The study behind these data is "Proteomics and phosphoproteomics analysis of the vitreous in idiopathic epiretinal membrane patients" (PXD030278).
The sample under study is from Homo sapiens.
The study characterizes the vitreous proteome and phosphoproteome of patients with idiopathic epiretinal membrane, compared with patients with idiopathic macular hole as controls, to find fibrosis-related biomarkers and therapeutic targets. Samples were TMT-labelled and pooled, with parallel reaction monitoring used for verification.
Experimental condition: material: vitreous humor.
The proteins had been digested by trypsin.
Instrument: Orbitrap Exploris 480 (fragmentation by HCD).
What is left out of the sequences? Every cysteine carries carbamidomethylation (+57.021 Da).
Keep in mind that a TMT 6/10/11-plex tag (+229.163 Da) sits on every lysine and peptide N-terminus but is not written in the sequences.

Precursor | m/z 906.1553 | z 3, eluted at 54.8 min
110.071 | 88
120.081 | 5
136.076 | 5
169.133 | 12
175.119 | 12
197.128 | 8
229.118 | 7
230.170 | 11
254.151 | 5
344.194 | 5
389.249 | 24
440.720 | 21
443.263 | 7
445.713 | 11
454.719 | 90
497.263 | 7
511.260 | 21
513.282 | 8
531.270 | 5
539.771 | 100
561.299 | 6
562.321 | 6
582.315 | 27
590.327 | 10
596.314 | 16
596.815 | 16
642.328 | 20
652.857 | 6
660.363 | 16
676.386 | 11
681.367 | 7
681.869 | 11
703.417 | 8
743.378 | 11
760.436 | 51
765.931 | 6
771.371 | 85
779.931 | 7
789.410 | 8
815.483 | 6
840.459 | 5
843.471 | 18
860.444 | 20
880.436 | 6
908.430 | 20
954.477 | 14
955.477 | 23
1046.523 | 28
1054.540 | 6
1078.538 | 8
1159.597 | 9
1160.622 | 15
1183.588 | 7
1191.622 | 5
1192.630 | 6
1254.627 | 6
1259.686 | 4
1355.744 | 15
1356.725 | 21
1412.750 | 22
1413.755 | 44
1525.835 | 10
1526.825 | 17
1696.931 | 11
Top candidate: GPEEEHLGILGPVIWAEVGDTIR (0.99)
Modifications: only the fixed ones
Chemical formula: C120[13C]4H195N30[15N]O37
Monoisotopic mass: 2715.4435 Da
Intensity explained: 64%
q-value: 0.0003
Protein: Ceruloplasmin (CP, P00450)
Order taken from the database: G1-E3, P12-I14, G19-D20, T21-I22
Fragment matches:
- 539.771: b8++
- 454.719: b6++
- 110.071: imm H
- 771.371: b5
- 1046.523: y9
- 389.249: y3
- 1412.750: y13
- 511.260: b7++
- 908.430: b6
- 860.444: y8
- 642.328: b4
- 596.815: b9++ iso1
- 596.314: b9++
- 660.363: y6
- 175.119: y1
- 169.133: int. PV-CO
- 230.170: cleaved tag
- 681.869: b11++ iso1
- 743.378: a5
- 445.713: b6-H2O++
- 1525.835: y14
- 197.128: int. PV
- 789.410: y7
- 1078.538: b8
- 513.282: b3
- 681.367: b11++
- 229.118: int. EV
- 880.436: a6
- 561.299: y5
- 1192.630: b9 iso1
- 652.857: b10++
- 1191.622: b9
- 254.151: int. GPV